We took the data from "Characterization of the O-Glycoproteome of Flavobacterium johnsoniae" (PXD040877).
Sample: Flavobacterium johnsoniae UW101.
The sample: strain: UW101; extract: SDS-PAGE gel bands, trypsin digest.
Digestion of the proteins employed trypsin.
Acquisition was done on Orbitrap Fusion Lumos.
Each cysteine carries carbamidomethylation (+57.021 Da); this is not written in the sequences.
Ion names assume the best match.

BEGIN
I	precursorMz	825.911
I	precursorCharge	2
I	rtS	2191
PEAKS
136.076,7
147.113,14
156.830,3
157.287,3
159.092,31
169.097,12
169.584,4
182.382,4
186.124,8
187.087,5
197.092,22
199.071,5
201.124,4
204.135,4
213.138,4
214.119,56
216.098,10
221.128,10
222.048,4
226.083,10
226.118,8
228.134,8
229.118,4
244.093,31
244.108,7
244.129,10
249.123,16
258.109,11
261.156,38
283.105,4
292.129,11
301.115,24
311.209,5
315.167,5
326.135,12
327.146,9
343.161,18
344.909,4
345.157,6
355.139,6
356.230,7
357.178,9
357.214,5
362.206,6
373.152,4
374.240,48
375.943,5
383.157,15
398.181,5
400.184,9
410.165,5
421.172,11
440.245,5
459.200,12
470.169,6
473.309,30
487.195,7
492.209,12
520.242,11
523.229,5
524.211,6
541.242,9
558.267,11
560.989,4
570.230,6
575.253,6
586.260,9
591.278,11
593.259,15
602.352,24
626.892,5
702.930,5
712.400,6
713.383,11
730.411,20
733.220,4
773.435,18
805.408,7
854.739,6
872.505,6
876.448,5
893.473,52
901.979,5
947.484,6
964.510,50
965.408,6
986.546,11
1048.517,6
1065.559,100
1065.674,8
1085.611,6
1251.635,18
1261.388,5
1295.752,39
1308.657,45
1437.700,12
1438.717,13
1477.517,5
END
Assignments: y1 +K 147.113 | y2 +N 261.156 | y3 +L 374.240 | y4 +V 473.309 | y5 +E 602.352 | y6 +Q 730.411 | y7 +Y 893.473 | y8 +A 964.510 | y9 +T 1065.559 | y10 +W 1251.635 | y11 +G 1308.657 | y12 +E 1437.700 | b2 +VN 214.119 | b3 +E 343.161 | b4 +G 400.184 | b5 +W 586.260 | y2-NH3 244.129 | y3-H2O 356.230 | y3-NH3 357.214 | y6-H2O 712.400 | y6-NH3 713.383 | y7-NH3 876.448 | y8-NH3 947.484 | b2-NH3 197.092 | b3-NH3 326.135 | b4-NH3 383.157 | a2 186.124 | a3 315.167 | a5 558.267 | int EV-CO 201.124 | int NE-CO 216.098 | int NE-H2O 226.083 | int LN 228.134 | int EV 229.118 | int NE 244.093 | int GW 244.108 | int QE 258.109 | int NEG-H2O 283.105 | int YQ 292.129 | int NEG 301.115 | int GWT-H2O 327.146 | int GWT 345.157 | int EGW-H2O 355.139 | int QEV 357.178 | int EGW 373.152 | int YQE 421.172 | int NEGW 487.195 | int AYQE 492.209 | int YQEV 520.242 | imm. Y 136.076 | imm. W 159.092
Peptide candidates:
* VNEGWTAYQEVLNK 99%
Chemical formula: C74H111N19O24 | Calculated mass: 1649.8049 Da | Share of listed intensity explained: 72% | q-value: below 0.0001 | Taxon: Flavobacterium johnsoniae | Neutral mass: 1649.807 Da | Order not shown by the fragments: V1-N2